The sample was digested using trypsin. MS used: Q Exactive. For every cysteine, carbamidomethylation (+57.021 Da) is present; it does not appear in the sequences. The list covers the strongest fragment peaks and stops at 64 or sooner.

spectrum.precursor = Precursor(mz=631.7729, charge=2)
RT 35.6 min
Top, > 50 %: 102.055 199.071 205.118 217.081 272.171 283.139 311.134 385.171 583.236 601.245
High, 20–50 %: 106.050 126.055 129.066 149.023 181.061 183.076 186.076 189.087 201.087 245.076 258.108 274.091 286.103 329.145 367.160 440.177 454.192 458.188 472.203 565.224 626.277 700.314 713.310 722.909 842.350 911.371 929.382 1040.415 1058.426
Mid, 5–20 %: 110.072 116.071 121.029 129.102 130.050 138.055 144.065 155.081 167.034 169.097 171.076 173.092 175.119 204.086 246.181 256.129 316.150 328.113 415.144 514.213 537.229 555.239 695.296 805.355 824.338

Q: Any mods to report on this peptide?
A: Negative.

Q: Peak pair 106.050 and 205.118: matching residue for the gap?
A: The gap amounts to 99.068; the matching residue is valine (V) at residue mass 99.068.

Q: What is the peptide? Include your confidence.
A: EAGAEPASESEVS
Chance of being right: 99%

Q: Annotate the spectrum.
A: y(1) +S (106.050), y(2) +V (205.118), y(8) (805.355), b(2) +EA (201.087), b(3) +G (258.108), b(4) +A (329.145), b(5) +E (458.188), b(6) +P (555.239), b(7) +A (626.277), b(8) +S (713.310), b(9) +E (842.350), b(10) +S (929.382), b(11) +E (1058.426), y(3)-H2O (316.150), b(2)-H2O (183.076), b(4)-H2O (311.134), b(5)-H2O (440.177), b(6)-H2O (537.229), b(8)-H2O (695.296), b(9)-H2O (824.338), b(10)-H2O (911.371), b(11)-H2O (1040.415), a(1) (102.055), a(2) (173.092), internal PAS (256.129), internal EPAS (385.171), internal PASES (472.203), internal PASESE (601.245)

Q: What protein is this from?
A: Thiol proteinase inhibitor (KNG1, F7C0D9), residues 417 to 429.

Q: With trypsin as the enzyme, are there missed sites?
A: Missed sites: 0.

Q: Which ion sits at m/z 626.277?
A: m/z 626.277, ion b(7), the first 7 residues (EAGAEPA), charge 1+.

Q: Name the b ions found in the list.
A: b2, b3, b4, b5, b6, b7, b8, b9, b10 and b11.